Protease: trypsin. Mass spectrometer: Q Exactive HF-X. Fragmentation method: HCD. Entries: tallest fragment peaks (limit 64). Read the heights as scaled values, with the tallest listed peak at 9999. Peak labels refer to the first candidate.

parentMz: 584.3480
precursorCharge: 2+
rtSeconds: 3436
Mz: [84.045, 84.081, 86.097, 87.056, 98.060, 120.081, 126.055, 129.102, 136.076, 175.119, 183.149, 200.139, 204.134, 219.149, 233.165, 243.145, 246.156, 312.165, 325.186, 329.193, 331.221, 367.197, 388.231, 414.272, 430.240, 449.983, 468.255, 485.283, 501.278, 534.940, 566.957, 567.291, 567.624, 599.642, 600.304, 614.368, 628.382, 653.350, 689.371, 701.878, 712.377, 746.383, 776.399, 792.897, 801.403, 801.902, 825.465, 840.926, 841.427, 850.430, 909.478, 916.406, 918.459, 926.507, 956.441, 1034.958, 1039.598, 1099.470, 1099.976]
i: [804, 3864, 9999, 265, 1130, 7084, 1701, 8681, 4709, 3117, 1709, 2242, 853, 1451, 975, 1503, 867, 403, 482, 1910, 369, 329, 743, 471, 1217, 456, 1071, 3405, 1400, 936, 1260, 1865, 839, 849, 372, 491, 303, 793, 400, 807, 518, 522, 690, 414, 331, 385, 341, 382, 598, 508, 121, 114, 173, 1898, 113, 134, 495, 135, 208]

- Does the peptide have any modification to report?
  No modification to report.

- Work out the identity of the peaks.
  imm. K-NH3 at 84.081 | imm. L/I at 86.097 | imm. N at 87.056 | imm. F at 120.081 | imm. Y at 136.076 | y1+ at 175.119 | y5+ at 712.377 | y6+ at 825.465 | y7-NH3+ at 909.478 | y7+ at 926.507 | y8+ at 1039.598

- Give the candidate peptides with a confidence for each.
  KITLLNYFR [99%]

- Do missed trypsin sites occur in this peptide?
  Cleavage did not occur after K1; the total is 1.

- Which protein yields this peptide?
  Serine/threonine-protein kinase PLK1 (Plk1, Q07832), residues 475 to 483.